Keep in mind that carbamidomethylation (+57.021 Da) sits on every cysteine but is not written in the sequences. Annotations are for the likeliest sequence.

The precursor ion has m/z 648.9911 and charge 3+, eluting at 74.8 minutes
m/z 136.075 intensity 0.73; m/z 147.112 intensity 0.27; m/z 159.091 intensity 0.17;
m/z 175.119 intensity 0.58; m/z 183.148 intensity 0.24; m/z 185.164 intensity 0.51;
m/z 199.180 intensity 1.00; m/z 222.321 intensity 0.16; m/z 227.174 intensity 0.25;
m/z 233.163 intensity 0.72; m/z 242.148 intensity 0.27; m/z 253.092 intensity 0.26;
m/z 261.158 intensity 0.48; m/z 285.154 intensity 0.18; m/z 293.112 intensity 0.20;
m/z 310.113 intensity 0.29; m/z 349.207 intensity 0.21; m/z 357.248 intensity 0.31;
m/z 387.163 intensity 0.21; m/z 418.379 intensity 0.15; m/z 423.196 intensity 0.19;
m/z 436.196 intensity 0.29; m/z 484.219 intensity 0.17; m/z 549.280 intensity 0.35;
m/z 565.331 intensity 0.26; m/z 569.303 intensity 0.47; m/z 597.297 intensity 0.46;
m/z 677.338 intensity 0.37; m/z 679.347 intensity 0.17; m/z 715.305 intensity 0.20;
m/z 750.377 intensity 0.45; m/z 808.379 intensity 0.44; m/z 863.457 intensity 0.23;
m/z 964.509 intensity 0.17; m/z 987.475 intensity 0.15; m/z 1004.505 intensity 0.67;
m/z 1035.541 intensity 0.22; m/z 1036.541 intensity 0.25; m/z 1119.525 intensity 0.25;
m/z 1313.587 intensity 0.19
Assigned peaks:
136.075  immonium Y
175.119  y1
199.180  a2
227.174  b2
242.148  QL internal
253.092  HD internal
293.112  YE internal
310.113  GHD internal
423.196  LGHD internal
436.196  y3
549.280  y4
569.303  b10^2
677.338  y5
808.379  y6
987.475  y8-NH3
1004.505  y8
1119.525  y9
Putative IDs:
1) LLYELGHDPVMQLTCR | 0.99
Elemental formula: C85H137N23O25S2
Precursor mass error: -4.2 ppm
Explained intensity: 51%
Bond coverage: 8 of 15
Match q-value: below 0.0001
Protein match: Methylenetetrahydrofolate reductase (metF, A0A0K2G846)
Taxon: Nitrospira moscoviensis
Observed mass: 1943.951 Da

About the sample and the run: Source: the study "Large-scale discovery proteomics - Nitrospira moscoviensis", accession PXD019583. Sample source (organism): Nitrospira moscoviensis. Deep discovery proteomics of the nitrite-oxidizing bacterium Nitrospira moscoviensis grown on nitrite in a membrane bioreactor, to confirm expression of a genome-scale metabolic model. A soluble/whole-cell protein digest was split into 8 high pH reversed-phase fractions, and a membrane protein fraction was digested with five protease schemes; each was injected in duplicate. The sample: run type: fraction series; strain: M-1; genome: NZ_CP011801.1; material: cells; medium: NOB mineral salts medium with nitrite; setting: membrane bioreactor, steady state; extract: soluble protein fraction, high pH reversed-phase fractionated; fraction: high pH fraction 8. Enzyme: trypsin. Mass spectrometer: Q Exactive.